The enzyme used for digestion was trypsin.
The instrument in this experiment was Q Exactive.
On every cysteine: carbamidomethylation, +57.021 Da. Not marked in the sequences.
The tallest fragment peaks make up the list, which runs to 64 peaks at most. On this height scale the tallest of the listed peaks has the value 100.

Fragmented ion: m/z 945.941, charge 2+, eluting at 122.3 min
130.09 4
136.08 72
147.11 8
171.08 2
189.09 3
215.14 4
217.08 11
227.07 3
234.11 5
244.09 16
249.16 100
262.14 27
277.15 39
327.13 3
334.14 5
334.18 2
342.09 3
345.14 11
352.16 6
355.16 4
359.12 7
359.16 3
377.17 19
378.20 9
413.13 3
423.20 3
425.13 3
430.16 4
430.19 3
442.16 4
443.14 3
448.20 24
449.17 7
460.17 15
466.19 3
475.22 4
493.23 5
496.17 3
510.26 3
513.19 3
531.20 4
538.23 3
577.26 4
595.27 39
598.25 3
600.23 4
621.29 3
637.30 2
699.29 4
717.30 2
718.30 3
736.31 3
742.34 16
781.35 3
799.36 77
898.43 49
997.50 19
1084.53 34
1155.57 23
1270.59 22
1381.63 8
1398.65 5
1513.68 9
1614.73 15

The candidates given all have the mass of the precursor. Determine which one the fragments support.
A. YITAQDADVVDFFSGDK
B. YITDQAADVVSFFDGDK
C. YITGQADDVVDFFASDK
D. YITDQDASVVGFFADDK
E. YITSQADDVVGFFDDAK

Choice D (YITDQDASVVGFFADDK). b and y ions matched: 6 for A, 10 for B, 6 for C, 20 for D and 11 for E.

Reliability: 0.99
Peaks accounted for: 147.11 y(1) +K, 262.14 y(2) +D, 377.17 y(3) +D, 448.20 y(4) +A, 595.27 y(5) +F, 742.34 y(6) +F, 799.36 y(7) +G, 898.43 y(8) +V, 997.50 y(9) +V, 1084.53 y(10) +S, 1155.57 y(11) +A, 1270.59 y(12) +D, 1398.65 y(13) +Q, 1513.68 y(14) +D, 1614.73 y(15) +T, 277.15 b(2) +YI, 378.20 b(3) +T, 493.23 b(4) +D, 621.29 b(5) +Q, 736.31 b(6) +D, 130.09 y(1)-NH3, 359.16 y(3)-H2O, 430.19 y(4)-H2O, 577.26 y(5)-H2O, 781.35 y(7)-H2O, 1381.63 y(13)-NH3, 475.22 b(4)-H2O, 718.30 b(6)-H2O, 249.16 a(2), 189.09 TD-CO internal, 215.14 IT internal, 217.08 TD internal, 244.09 DQ internal, 327.13 TDQ-H2O internal, 334.14 FAD internal, 345.14 TDQ internal, 352.16 GFF internal, 359.12 DQD internal, 423.20 GFFA internal, 430.16 DQDA internal, 449.17 FADD internal, 460.17 TDQD internal, 136.08 immonium Y